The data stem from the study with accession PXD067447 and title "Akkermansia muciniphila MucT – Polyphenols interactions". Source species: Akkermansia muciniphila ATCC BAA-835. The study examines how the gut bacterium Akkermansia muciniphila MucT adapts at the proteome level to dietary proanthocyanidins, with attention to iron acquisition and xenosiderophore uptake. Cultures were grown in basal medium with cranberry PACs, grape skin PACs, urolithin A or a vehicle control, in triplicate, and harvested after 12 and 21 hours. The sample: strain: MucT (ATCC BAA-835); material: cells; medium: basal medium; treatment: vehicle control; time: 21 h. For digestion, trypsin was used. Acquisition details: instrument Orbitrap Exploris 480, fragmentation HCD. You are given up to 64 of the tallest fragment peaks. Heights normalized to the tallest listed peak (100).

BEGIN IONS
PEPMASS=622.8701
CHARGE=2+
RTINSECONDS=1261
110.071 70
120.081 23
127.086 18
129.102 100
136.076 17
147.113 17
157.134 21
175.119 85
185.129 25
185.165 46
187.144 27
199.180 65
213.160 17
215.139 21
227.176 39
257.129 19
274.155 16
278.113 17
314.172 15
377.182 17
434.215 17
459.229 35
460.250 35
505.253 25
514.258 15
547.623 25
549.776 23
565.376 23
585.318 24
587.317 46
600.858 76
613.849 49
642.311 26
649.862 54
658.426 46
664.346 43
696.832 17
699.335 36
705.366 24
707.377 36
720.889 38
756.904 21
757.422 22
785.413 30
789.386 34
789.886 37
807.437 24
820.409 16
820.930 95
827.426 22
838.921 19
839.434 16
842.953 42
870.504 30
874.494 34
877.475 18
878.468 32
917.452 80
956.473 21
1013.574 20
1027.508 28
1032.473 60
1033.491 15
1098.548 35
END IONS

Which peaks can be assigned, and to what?
175.119 = y1 | 658.426 = y6 | 874.494 = y8 | 215.139 = b2 | 587.317 = b5 | 757.422 = b7 | 870.504 = b8 | 1013.574 = y9-NH3 | 187.144 = a2

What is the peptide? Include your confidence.
* TLRTDGIIISR	99%

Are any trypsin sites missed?
n = 1; after R3.

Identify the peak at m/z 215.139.
m/z 215.139: b2, the first 2 residues (TL), charge 1+.